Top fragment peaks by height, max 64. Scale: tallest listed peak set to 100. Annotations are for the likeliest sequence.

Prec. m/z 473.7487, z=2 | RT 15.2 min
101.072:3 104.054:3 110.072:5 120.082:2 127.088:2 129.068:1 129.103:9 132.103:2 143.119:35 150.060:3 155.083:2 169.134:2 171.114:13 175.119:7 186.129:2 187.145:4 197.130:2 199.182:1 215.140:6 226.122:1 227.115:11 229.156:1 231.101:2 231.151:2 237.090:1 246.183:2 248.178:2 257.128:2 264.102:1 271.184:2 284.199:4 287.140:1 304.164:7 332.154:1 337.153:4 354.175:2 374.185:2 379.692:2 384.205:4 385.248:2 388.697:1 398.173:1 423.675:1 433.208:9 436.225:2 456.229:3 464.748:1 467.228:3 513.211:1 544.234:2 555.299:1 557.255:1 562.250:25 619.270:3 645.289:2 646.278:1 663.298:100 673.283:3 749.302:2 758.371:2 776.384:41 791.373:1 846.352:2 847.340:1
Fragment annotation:
mz,ion
175.12,y1 +R
304.16,y2 +E
433.21,y3 +E
562.25,y4 +E
663.30,y5 +T
332.15,y5^2
776.38,y6 +I
388.70,y6^2
171.11,b2 +GL
284.20,b3 +I
385.25,b4 +T
287.14,y2-NH3
544.23,y4-H2O
645.29,y5-H2O
646.28,y5-NH3
758.37,y6-H2O
379.69,y6-H2O^2
143.12,a2
464.75,precursor-H2O^2
187.15,int(IT-CO)
197.13,int(IT-H2O)
215.14,int(IT)
231.10,int(TE)
Leading candidate: GLITEEER
ID confidence: 0.99
Modified residues: none | Calculated mass: 945.4767 Da | Mass error: +6.5 ppm | Bond coverage: 6 of 7 | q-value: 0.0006 | Protein match: DNA-directed RNA polymerase subunit beta' (rpoC, A0A1M6LZ86) | Position in protein: 646-653 | Precursor neutral mass: 945.483 Da

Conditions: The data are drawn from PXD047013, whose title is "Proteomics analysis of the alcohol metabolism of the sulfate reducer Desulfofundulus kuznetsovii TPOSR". Species of origin: Desulfofundulus sp. TPOSR. The sample: strain: TPOSR (DSM 110707); genome: GCF_011393055.1; material: cells; treatment: methanol (20 mM) as electron donor; time: mid-exponential phase. Protease used: trypsin. These are HCD spectra acquired on Orbitrap Exploris 480.